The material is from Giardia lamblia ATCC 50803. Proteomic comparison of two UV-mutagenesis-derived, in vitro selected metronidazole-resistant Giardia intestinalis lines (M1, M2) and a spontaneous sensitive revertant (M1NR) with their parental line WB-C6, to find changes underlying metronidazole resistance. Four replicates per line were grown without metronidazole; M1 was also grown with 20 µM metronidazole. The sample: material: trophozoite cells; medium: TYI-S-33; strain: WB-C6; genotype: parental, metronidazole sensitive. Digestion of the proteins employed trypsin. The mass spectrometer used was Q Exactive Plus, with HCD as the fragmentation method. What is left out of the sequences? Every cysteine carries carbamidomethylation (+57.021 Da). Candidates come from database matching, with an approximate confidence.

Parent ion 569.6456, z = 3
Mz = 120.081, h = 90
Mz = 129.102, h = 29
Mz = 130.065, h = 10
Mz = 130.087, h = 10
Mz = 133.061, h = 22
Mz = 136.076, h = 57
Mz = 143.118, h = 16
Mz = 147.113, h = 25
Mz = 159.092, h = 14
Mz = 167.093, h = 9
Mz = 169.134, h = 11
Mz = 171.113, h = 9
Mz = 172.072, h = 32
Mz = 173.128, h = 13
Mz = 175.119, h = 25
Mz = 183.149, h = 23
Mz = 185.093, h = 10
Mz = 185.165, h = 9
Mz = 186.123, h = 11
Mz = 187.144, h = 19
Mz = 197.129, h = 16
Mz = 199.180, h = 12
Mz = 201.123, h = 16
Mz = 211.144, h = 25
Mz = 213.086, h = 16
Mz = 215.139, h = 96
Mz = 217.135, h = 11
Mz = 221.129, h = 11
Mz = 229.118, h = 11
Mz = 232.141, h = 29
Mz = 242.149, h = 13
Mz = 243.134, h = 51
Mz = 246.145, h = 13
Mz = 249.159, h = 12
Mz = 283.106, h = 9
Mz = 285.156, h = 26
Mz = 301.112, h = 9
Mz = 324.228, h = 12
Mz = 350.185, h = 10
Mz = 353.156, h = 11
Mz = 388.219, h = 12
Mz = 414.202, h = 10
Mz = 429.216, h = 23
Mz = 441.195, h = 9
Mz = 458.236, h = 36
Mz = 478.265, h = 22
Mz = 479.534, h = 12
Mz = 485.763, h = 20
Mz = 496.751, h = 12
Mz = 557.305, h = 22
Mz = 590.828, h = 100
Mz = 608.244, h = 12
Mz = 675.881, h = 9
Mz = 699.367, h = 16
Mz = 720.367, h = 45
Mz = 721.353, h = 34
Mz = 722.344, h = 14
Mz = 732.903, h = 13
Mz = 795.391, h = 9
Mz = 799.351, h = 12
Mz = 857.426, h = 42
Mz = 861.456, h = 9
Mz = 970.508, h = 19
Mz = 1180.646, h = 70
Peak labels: [(136.076, "Imm-Y"), (143.118, "internal-GI-CO"), (169.134, "internal-VP-CO"), (171.113, "internal-GI"), (172.072, "internal-NG"), (175.119, "y1"), (183.149, "internal-IP-CO"), (197.129, "internal-VP"), (211.144, "internal-IP"), (215.139, "a2"), (232.141, "y2"), (243.134, "b2"), (285.156, "internal-NGI"), (324.228, "internal-IPI"), (414.202, "b4"), (429.216, "y7^2"), (458.236, "y4"), (485.763, "y8^2"), (557.305, "y5"), (590.828, "y10^2"), (675.881, "y12^2"), (720.367, "y6"), (732.903, "y13^2"), (857.426, "y7"), (970.508, "y8"), (1180.646, "y10")]
Hits: {"LENGIPILHYVPEGR": "secure"}
Mods: none
Calculated monoisotopic mass: 1705.9152 Da
Precursor error: -0.1 ppm
Backbone bonds with an ion: 11 of 14
Protein: glutamate--tRNA ligase (GL50803_0086681, A8BEZ0)
Precursor neutral mass: 1705.915 Da